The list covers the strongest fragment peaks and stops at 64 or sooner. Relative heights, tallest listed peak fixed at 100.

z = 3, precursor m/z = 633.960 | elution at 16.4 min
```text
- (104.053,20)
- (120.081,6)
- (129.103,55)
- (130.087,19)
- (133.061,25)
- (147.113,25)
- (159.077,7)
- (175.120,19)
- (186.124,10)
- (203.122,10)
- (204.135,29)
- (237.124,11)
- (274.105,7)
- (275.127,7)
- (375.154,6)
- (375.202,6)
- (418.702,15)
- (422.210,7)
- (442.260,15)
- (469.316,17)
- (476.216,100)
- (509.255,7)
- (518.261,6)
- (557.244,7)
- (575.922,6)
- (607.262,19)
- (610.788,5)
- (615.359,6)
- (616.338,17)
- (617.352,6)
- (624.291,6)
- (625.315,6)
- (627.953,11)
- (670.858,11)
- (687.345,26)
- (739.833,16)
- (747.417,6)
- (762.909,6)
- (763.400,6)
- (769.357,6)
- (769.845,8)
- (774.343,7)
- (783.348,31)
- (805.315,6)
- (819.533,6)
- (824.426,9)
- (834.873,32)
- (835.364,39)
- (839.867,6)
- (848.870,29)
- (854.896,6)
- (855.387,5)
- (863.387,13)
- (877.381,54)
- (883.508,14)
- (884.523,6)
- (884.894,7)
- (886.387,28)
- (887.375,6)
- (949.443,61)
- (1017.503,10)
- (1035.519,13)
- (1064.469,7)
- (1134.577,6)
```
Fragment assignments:
y1	147.113
y2	204.135
y4	422.210
y7^2	418.702
y8^2	476.216
y10^2	607.262
b7	687.345
b9	949.443
b10	1064.469
b11^2	610.788
b13^2	739.833
b14^2	783.348
b15^2	848.870
b16^2	877.381
y1-H2O	129.103
y1-NH3	130.087
y2-H2O	186.124
b14-H2O^2	774.343
b15-H2O^2	839.867
p-H2O^3	627.953
immonium M	104.053
immonium F	120.081
Leading candidate: SSGIRADFDDREESMGK (secure)
Mods: none; Elemental formula: C76H122N24O31S; Monoisotopic mass: 1898.8429 Da; Intensity explained: 56%; Bonds covered: 8 of 16; Protein match: Threonine--tRNA ligase (thrS, Q6M057); Residues: 528-544; Observed mass: 1898.858 Da

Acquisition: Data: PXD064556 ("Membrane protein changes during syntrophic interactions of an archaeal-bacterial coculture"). Species listed for the study: Nitratidesulfovibrio vulgaris str. Hildenborough and Methanococcus maripaludis S2. The sample: material: whole cells; medium: CCMA medium, anaerobic, 37 °C; time: stationary phase. Protein digestion was performed with trypsin. How were the spectra acquired? On Orbitrap Exploris 480, using HCD.